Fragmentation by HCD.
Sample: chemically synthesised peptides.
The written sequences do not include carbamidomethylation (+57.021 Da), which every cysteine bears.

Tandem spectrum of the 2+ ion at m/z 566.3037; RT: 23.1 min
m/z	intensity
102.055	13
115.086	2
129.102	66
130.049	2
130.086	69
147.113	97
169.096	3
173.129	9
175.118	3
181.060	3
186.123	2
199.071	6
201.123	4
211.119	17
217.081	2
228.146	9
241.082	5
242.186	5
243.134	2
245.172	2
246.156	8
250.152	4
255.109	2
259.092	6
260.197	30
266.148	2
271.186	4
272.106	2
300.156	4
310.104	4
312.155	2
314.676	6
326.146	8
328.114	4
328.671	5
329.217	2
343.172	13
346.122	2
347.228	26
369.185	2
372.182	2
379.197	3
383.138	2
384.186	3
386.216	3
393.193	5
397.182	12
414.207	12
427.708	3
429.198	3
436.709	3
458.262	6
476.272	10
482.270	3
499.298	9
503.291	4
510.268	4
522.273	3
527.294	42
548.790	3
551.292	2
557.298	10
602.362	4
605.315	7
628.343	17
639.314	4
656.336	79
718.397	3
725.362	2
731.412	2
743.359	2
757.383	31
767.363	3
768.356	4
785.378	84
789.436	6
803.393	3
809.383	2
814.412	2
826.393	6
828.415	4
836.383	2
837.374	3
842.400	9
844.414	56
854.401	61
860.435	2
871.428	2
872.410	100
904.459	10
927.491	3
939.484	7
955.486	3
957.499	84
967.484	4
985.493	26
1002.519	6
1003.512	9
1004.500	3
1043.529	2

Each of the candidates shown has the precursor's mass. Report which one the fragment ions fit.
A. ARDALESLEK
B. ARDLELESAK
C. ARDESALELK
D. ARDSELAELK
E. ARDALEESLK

ARDALEESLK, choice E. Matching the b and y ions to the spectrum gives 15 for A, 6 for B, 11 for C, 11 for D and 19 for E.

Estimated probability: 99%
Fragment assignments: 102.055 = imm E | 129.102 = y1-H2O+ | 130.086 = y1-NH3+ | 147.113 = y1+ | 173.129 = int(SL-CO) | 199.071 = int(ES-H2O) | 201.123 = int(SL) | 211.119 = b2-NH3+ | 217.081 = int(ES) | 228.146 = b2+ | 241.082 = int(EE-H2O) | 242.186 = y2-H2O+ | 243.134 = int(LE) | 259.092 = int(EE) | 260.197 = y2+ | 300.156 = int(DAL) | 326.146 = b3-NH3+ | 328.114 = int(EES-H2O) | 328.671 = b6++ | 329.217 = y3-H2O+ | 343.172 = b3+ | 346.122 = int(EES) | 347.228 = y3+ | 384.186 = b7-H2O++ | 386.216 = y7-H2O++ | 393.193 = b7++ | 397.182 = b4-NH3+ | 414.207 = b4+ | 427.708 = b8-H2O++ | 429.198 = int(DALE) | 436.709 = b8++ | 458.262 = y4-H2O+ | 476.272 = y4+ | 499.298 = a5+ | 510.268 = b5-NH3+ | 522.273 = y9-NH3++ | 527.294 = b5+ | 557.298 = p-H2O++ | 605.315 = y5+ | 628.343 = a6+ | 639.314 = b6-NH3+ | 656.336 = b6+ | 718.397 = y6+ | 757.383 = a7+ | 767.363 = b7-H2O+ | 768.356 = b7-NH3+ | 785.378 = b7+ | 789.436 = y7+ | 844.414 = a8+ | 854.401 = b8-H2O+ | 872.410 = b8+ | 904.459 = y8+ | 957.499 = a9+ | 967.484 = b9-H2O+ | 985.493 = b9+ | 1043.529 = y9-NH3+